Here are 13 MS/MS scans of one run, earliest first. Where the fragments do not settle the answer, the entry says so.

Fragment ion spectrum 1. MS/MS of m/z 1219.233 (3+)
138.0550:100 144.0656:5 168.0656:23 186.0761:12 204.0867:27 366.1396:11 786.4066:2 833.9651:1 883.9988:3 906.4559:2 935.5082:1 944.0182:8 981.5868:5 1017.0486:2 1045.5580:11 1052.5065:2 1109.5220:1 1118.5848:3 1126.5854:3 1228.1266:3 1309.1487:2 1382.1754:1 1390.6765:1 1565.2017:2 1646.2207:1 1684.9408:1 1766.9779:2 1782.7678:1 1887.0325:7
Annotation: none
ID: none found

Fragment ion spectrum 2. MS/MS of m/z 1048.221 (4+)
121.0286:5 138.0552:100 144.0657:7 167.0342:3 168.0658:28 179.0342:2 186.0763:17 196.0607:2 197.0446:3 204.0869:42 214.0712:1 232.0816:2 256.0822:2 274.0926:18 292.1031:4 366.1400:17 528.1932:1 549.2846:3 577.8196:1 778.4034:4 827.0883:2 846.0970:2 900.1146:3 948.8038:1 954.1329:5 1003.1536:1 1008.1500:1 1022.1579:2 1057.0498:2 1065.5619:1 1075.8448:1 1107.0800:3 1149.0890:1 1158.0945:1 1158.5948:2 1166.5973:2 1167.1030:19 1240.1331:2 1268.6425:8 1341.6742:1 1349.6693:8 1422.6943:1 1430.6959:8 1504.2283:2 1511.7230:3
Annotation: none
ID: unidentified

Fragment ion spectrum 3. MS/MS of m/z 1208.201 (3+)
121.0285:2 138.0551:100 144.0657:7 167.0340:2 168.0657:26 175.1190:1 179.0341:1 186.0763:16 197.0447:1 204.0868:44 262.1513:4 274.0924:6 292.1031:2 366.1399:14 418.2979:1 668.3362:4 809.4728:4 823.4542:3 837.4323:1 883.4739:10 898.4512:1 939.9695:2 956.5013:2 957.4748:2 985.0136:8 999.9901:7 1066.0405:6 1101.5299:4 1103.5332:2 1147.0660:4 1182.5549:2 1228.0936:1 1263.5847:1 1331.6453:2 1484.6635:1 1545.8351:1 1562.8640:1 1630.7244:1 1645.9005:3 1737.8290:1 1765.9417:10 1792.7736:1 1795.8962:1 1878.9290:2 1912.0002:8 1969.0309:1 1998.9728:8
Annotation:
y1 +R	175.12
y2 +S	262.15
y6	668.34
y10	1101.53
ox HexNAc fragment	138.06
ox HexNAc fragment	144.07
ox HexNAc-2H2O	168.07
ox HexNAc-H2O	186.08
ox HexNAc	204.09
ox HexHexNAc	366.14
Y0^2+	898.45
Y1^2+	999.99
Y3^2+	1182.55
Y4^2+	1263.58
Y0	1795.90
Y1	1998.97
ID: (tmtpro)-FENQTGFPPPDSR with an N-glycan of about 1826 Da, composition not settled, taking the precursor as the M+1 isotope peak 0.90

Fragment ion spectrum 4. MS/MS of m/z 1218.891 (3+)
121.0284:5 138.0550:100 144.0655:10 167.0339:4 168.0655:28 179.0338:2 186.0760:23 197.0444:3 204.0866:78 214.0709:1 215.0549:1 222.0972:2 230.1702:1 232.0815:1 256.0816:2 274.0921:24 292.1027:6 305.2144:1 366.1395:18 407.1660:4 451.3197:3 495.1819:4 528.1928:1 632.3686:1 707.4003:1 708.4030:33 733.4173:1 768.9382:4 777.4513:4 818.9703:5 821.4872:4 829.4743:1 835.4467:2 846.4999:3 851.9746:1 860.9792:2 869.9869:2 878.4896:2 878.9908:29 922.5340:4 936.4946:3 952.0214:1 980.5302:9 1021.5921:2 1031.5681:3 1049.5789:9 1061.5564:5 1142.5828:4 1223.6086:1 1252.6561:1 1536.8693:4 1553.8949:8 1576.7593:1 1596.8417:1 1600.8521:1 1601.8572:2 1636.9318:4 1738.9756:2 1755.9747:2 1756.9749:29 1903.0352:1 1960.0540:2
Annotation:
y1 +K(tmtpro)	451.32
y3 +PC(cam)	708.40
y4 +L	821.49
y5 +T	922.53
b4	632.37
b5 +T	733.42
b6 +L	846.50
b6-NH3	829.47
ox HexNAc fragment	138.06
ox HexNAc fragment	144.07
ox HexNAc-2H2O	168.07
ox HexNAc-H2O	186.08
ox HexNAc	204.09
ox NeuAc-H2O	274.09
ox NeuAc	292.10
ox HexHexNAc	366.14
ox Hex2HexNAc	528.19
Y0^2+	777.45
Y1^2+	878.99
Y1+Fuc^2+	952.02
Y2^2+	980.53
Y3^2+	1061.56
Y4^2+	1142.58
Y5^2+	1223.61
Y0	1553.89
Y1	1756.97
Y1+Fuc	1903.04
Y2	1960.05
cleaved tag	305.21
ID: (tmtpro)-GGN(HexNAc5Hex4Fuc1NeuAc1)VTLPC(cam)K(tmtpro) 0.90
Matched intensity: 84%
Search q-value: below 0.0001

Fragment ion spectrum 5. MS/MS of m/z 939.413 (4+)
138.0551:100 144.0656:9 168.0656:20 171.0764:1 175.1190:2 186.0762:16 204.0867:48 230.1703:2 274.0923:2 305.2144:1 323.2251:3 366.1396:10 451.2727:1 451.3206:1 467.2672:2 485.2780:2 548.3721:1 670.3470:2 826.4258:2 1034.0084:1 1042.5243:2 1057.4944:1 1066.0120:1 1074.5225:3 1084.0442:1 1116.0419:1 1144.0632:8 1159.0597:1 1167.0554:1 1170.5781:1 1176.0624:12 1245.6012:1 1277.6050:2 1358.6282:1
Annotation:
y1 +R	175.12
b5	826.43
b7 +C(cam)A	1057.49
b8 +L	1170.58
y9-NH3	1074.52
ox HexNAc fragment	138.06
ox HexNAc fragment	144.07
ox HexNAc-2H2O	168.07
ox HexNAc-H2O	186.08
ox HexNAc	204.09
ox HexHexNAc	366.14
Y1^2+	1176.06
Y2^2+	1277.61
Y3^2+	1358.63
cleaved tag	305.21
ID: (tmtpro)-GTFTDC(cam)ALANM(ox)TEQIR carrying about 1607 Da of N-glycan of unsettled composition 0.90

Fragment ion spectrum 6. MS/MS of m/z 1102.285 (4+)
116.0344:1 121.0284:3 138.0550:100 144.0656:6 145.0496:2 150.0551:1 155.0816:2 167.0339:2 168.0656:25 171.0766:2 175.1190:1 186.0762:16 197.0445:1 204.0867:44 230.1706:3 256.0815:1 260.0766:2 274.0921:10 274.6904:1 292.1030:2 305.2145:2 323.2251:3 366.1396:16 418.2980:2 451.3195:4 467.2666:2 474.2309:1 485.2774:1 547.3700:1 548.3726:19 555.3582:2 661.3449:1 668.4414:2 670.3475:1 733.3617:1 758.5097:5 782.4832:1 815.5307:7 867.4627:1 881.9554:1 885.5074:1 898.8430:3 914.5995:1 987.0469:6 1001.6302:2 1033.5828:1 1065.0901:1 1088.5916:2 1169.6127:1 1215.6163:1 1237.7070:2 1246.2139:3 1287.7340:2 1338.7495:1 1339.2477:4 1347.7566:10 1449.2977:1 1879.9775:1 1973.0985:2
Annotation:
y1 +K(tmtpro)	451.32
y2 +P	548.37
y2^2+	274.69
y4 +PL	758.51
y5 +G	815.53
y6 +V	914.60
y7 +S	1001.63
b1 +(tmtpro)-L	418.30
b2 +H	555.36
b3 +I	668.44
b4 +N	782.48
b6 +HN	1033.58
b13^2+	867.46
ox HexNAc fragment	138.06
ox HexNAc fragment	144.07
ox HexNAc-2H2O	168.07
ox HexNAc-H2O	186.08
ox HexNAc	204.09
ox NeuAc-H2O	274.09
ox NeuAc	292.10
ox HexHexNAc	366.14
Y1^3+	898.84
Y0^2+	1246.21
Y1^2+	1347.76
Y2^2+	1449.30
int(GP)	155.08
cleaved tag	305.21
ID: (tmtpro)-LHINHNN(HexNAc4Hex5NeuAc1)LTESVGPLPK(tmtpro) with an M+1 precursor 0.90
Matched intensity: 83%
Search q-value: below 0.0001

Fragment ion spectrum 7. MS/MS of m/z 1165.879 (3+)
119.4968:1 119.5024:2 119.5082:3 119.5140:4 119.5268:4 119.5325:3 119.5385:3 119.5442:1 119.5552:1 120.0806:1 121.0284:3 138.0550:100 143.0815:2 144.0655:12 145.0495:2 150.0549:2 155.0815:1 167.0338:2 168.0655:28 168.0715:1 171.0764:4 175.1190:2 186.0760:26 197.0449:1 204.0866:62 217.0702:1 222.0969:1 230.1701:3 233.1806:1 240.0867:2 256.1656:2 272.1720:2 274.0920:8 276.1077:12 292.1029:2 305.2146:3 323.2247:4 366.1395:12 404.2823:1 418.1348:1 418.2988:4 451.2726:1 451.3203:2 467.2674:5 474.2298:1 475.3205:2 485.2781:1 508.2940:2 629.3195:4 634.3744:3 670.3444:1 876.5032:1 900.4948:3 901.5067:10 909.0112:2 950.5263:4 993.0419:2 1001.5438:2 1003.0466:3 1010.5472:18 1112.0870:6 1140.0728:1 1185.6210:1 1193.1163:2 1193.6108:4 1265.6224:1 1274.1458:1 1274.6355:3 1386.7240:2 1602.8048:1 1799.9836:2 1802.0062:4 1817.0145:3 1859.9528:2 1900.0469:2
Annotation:
y1 +R	175.12
y2 +P	272.17
b1 +(tmtpro)-I	418.30
b3 +TD	634.37
b5 +IE	876.50
ox HexNAc fragment	138.06
ox HexNAc fragment	144.07
ox HexNAc-2H2O	168.07
ox HexNAc-H2O	186.08
ox HexNAc	204.09
ox NeuAc-H2O	274.09
ox NeuAc	292.10
ox HexHexNAc	366.14
Y0^2+	909.01
Y1^2+	1010.55
Y2^2+	1112.09
Y3^2+	1193.12
Y4^2+	1274.15
Y0	1817.01
cleaved tag	305.21
Y3^2+ 13C	1193.61
ID: (tmtpro)-ITDIENGSLANIPR plus an N-glycan near 1679 Da; its composition is open 0.90

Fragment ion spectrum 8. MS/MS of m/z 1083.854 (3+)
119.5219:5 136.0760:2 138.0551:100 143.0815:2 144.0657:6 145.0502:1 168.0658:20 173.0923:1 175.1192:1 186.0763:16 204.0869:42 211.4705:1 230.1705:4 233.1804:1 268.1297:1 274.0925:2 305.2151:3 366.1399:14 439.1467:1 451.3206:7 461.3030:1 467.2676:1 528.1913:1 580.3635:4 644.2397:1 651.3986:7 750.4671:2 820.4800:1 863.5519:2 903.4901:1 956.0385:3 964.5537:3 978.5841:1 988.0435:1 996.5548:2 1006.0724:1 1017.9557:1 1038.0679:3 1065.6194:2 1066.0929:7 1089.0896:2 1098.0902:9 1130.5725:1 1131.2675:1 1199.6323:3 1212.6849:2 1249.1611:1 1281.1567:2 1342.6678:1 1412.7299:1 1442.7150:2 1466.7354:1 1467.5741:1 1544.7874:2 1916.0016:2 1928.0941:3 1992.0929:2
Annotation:
y1 +K(tmtpro)	451.32
y2 +E	580.36
y3 +A	651.40
y4 +V	750.47
y5 +L	863.55
y6 +D	978.58
y7 +S	1065.62
y8 +F	1212.68
b10	1412.73
ox HexNAc fragment	138.06
ox HexNAc fragment	144.07
ox HexNAc-2H2O	168.07
ox HexNAc-H2O	186.08
ox HexNAc	204.09
ox HexHexNAc	366.14
ox Hex2HexNAc	528.19
Y0^2+	996.55
Y1^2+	1098.09
Y2^2+	1199.63
Y5^2+	1442.72
Y0	1992.09
cleaved tag	305.22
ID: (tmtpro)-N(HexNAc3Hex4)M(ox)TLFSDLVAEK(tmtpro) 0.90
Matched intensity: 79%
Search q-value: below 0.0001

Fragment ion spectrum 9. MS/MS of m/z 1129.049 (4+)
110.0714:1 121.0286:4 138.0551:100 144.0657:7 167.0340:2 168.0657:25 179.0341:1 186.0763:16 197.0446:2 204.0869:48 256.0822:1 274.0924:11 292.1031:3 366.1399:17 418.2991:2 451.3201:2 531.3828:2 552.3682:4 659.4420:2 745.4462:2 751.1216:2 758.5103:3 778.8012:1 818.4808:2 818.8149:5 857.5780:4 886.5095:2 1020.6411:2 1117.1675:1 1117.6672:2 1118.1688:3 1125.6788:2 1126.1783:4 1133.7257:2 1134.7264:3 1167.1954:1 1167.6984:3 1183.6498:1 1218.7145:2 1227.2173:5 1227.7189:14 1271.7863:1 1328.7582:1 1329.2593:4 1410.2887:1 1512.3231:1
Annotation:
y1 +K(tmtpro)	451.32
y2 +T	552.37
b1 +(tmtpro)-L	418.30
b2 +L	531.38
b3 +Q	659.44
b4 +V	758.51
b5 +V	857.58
b6 +Y	1020.64
b7 +L	1133.73
ox HexNAc fragment	138.06
ox HexNAc fragment	144.07
ox HexNAc-2H2O	168.07
ox HexNAc-H2O	186.08
ox HexNAc	204.09
ox NeuAc-H2O	274.09
ox NeuAc	292.10
ox HexHexNAc	366.14
Y1^3+	818.48
Y0^2+	1125.68
Y1^2+	1227.22
Y2^2+	1328.76
H immonium	110.07
Y0^2+ 13C	1126.18
b7 13C	1134.73
ID: (tmtpro)-LLQVVYLHSNNITK(tmtpro) plus an N-glycan near 2263 Da; its composition is open 0.90

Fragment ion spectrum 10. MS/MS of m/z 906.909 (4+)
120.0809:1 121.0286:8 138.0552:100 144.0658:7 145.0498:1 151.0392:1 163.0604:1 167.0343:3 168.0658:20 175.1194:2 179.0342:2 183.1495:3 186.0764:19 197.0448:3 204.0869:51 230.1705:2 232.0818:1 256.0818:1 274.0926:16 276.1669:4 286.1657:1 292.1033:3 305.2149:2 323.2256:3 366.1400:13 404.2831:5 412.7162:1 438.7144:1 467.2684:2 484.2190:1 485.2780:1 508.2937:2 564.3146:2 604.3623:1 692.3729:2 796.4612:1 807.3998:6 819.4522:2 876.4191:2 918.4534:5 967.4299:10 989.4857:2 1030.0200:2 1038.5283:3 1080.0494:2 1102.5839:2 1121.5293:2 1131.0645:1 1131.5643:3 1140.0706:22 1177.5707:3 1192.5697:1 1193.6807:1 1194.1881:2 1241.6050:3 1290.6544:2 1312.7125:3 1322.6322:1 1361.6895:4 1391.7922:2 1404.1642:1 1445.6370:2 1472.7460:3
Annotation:
y1 +R	175.12
y2 +T	276.17
b1 +(tmtpro)-V	404.28
b2 +C(cam)	564.31
b3 +Q	692.37
b4 +D	807.40
b5 +C(cam)	967.43
b7 +PL	1177.57
b8 +L	1290.65
b9 +A	1361.69
ox HexNAc fragment	138.06
ox HexNAc fragment	144.07
ox HexNAc-2H2O	168.07
ox HexNAc-H2O	186.08
ox HexNAc	204.09
ox NeuAc-H2O	274.09
ox NeuAc	292.10
ox HexHexNAc	366.14
Y0^2+	1038.53
Y1^2+	1140.07
Y2^2+	1241.61
Y3^2+	1322.63
cleaved tag	305.21
ID: (tmtpro)-VC(cam)QDC(cam)PLLAPLN(HexNAc3Hex4NeuAc1)DTR 0.90
Matched intensity: 79%
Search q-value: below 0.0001

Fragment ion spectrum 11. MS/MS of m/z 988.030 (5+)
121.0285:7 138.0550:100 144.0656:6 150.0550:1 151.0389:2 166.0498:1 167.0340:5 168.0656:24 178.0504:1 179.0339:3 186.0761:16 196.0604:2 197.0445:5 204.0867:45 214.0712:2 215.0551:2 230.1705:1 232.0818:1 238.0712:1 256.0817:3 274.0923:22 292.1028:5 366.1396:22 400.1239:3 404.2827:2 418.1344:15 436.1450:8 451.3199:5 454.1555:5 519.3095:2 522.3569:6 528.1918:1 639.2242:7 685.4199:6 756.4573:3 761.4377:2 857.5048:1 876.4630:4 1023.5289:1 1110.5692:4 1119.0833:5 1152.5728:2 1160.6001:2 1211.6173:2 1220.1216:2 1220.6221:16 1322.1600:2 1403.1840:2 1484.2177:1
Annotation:
y1 +K(tmtpro)	451.32
y2 +A	522.36
y3 +Y	685.42
y4 +A	756.46
y5 +T	857.50
b1 +(tmtpro)-V	404.28
b2 +D	519.31
b4 +LE	761.44
b5 +D	876.46
b6 +F	1023.53
b7 +E	1152.57
ox HexNAc fragment	138.06
ox HexNAc fragment	144.07
ox HexNAc-2H2O	168.07
ox HexNAc-H2O	186.08
ox HexNAc	204.09
ox NeuAc-H2O	274.09
ox NeuAc	292.10
ox HexHexNAc	366.14
ox Hex2HexNAc	528.19
Y0^2+	1119.08
Y1^2+	1220.62
Y2^2+	1322.16
Y3^2+	1403.18
Y4^2+	1484.22
ID: (tmtpro)-VDLEDFEN(HexNAc5Hex5NeuAc3)NTAYAK(tmtpro) 0.90
Matched intensity: 78%
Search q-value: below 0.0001

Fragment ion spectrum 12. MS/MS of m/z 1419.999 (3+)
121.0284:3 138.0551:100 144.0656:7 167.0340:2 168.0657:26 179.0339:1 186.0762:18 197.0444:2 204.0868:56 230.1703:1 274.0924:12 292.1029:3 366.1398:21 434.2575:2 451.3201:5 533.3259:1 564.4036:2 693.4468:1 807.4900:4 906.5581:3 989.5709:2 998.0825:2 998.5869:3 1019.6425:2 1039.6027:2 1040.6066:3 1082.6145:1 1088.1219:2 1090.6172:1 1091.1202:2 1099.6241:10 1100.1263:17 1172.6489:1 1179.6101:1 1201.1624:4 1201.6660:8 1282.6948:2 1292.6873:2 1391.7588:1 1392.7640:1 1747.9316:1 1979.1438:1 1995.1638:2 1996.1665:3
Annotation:
y1 +K(tmtpro)	451.32
y2 +L	564.40
y3 +E	693.45
y4 +N	807.49
y5 +V	906.56
y6 +L	1019.64
b1 +(tmtpro)-E	434.26
b2 +V	533.33
ox HexNAc fragment	138.06
ox HexNAc fragment	144.07
ox HexNAc-2H2O	168.07
ox HexNAc-H2O	186.08
ox HexNAc	204.09
ox NeuAc-H2O	274.09
ox NeuAc	292.10
ox HexHexNAc	366.14
Y0^2+	998.08
Y1^2+	1099.62
Y1+Fuc^2+	1172.65
Y2^2+	1201.16
Y0	1995.16
Y0^2+ 13C	998.59
Y1^2+ 13C	1100.13
Y2^2+ 13C	1201.67
Y0 13C	1996.17
ID: (tmtpro)-EVN(HexNAc5Hex5Fuc1NeuAc1)DTLLVNELK(tmtpro) 0.90
Matched intensity: 91%
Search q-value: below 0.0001

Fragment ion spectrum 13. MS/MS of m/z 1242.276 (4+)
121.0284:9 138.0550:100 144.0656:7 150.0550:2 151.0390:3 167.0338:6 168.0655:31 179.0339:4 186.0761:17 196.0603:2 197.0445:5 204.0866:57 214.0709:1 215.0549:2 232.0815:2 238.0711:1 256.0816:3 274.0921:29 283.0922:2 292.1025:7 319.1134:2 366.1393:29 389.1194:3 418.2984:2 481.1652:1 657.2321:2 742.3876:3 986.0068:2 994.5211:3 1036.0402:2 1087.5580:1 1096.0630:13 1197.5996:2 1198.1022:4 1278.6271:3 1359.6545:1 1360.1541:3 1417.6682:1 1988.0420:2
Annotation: none
ID: not identified

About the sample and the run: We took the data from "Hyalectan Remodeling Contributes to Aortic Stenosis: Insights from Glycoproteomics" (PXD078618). The sample analysed here came from Homo sapiens. Glycoproteomic profiling of human aortic valve leaflets to study extracellular matrix and proteoglycan (hyalectan) remodeling in calcific aortic valve disease. Control valves from transplant donors were compared with noncalcified and calcified regions of diseased valves, multiplexed by TMTpro labelling with a pooled reference channel. The sample: material: aortic valve leaflet; extract: guanidine HCl extract, glycopeptide enriched (HILIC-Z); multiplexed groups: control valve, noncalcified and calcified regions of diseased valve, pooled reference. Protease: trypsin. The spectra come from Orbitrap Ascend, and fragmentation was by HCD.